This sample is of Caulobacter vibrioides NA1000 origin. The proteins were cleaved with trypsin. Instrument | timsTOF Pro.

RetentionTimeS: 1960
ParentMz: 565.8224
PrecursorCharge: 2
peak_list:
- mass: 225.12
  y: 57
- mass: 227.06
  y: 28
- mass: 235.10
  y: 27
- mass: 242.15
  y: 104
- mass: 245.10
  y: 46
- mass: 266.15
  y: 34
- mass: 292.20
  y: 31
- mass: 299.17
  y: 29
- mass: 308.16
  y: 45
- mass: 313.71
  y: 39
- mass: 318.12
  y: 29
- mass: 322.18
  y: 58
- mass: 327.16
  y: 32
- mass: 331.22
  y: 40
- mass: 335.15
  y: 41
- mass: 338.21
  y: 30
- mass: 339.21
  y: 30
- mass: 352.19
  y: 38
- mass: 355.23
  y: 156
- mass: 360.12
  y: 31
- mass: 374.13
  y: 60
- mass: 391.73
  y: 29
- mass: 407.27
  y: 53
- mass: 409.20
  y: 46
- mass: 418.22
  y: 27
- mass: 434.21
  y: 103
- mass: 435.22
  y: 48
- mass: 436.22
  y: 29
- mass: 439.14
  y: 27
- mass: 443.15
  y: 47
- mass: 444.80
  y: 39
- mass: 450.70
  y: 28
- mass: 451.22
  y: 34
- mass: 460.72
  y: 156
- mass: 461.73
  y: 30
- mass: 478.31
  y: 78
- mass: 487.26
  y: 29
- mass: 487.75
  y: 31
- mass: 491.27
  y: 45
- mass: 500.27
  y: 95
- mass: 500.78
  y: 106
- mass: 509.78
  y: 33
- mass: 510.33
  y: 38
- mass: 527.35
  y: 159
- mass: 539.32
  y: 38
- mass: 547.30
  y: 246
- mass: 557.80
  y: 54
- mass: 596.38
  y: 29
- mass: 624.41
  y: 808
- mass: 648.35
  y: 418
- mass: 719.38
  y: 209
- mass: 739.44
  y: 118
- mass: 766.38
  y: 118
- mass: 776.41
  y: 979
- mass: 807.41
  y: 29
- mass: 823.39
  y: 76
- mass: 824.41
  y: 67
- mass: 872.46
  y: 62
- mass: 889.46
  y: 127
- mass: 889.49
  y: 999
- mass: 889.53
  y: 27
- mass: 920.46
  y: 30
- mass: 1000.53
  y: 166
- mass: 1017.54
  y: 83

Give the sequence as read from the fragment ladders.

Charge 2+ and m/z 565.8224 put the neutral mass of the precursor at 1129.630 Da.

Starting from water plus a proton (19.018), the y series reads from the C-terminus:
y2 335.15: +316.13 = a gap that may be C(+57.02) + R (this step gives no order)
y4 547.30: +212.15 = a gap that may be L/I + V (this step gives no order)
y5 648.35: +101.05 = T
y6 719.38: +71.03 = A
y7 776.41: +57.03 = G
y8 889.49: +113.08 = L/I
y9 1017.54: +128.05 = Q
Step from the last y ion to MH+: 113.10 = L/I

b fragments, read from the N-terminus, starting with one proton (1.007):
b2 242.15: +241.14 = a gap that may be L/I + Q (this step gives no order)
b3 355.23: +113.08 = L/I

Sequence with mass gaps: LQLGAT<212.15><316.13>. Mass does not tell L from I, so L stands for either.

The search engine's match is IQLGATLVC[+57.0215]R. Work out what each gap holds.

LV weighs 212.152, for the gap of 212.15.
C[+57.0215]R weighs 316.132, for the gap of 316.13.
The whole peptide comes to 1129.628 Da, against 1129.630 measured.

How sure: 0.99
Labelled peaks:
m/z 225.12: b2-NH3
m/z 242.15: b2
m/z 335.15: y2
m/z 338.21: b3-NH3
m/z 355.23: b3
m/z 500.27: y9-H2O²⁺
m/z 500.78: y9-H2O²⁺ iso1
m/z 547.30: y4
m/z 648.35: y5
m/z 719.38: y6
m/z 776.41: y7
m/z 872.46: y8-NH3
m/z 889.49: y8
m/z 1000.53: y9-NH3
m/z 1017.54: y9